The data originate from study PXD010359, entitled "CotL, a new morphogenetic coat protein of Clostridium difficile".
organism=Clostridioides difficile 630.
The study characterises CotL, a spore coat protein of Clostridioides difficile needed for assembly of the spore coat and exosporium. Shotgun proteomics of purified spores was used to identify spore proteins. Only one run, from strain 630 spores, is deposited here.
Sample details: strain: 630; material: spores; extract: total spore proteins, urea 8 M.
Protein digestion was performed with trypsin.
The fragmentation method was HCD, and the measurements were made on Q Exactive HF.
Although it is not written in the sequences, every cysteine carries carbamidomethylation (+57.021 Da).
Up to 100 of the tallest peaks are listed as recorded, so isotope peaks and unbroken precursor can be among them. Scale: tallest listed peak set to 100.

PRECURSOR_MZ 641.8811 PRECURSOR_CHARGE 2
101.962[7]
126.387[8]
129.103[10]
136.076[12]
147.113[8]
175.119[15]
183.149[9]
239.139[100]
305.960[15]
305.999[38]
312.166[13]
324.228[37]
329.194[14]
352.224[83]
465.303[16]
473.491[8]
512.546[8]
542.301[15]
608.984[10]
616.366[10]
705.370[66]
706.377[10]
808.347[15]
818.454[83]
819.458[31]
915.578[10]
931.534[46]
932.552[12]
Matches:
  [+27.9949]-LPIILYNVPGR 90%
Backbone bonds with an ion: 7 of 10 | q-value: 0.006
Explained peaks: 175.12 = y(1) +R, 329.19 = y(3) +PG, 542.30 = y(5) +NV, 705.37 = y(6) +Y, 818.45 = y(7) +L, 931.53 = y(8) +I, 239.14 = b(2) +[+27.9949]-LP, 352.22 = b(3) +I, 465.30 = b(4) +I, 312.17 = y(3)-NH3, 324.23 = a(3), 136.08 = Y immonium, 706.38 = y(6)+i, 819.46 = y(7)+i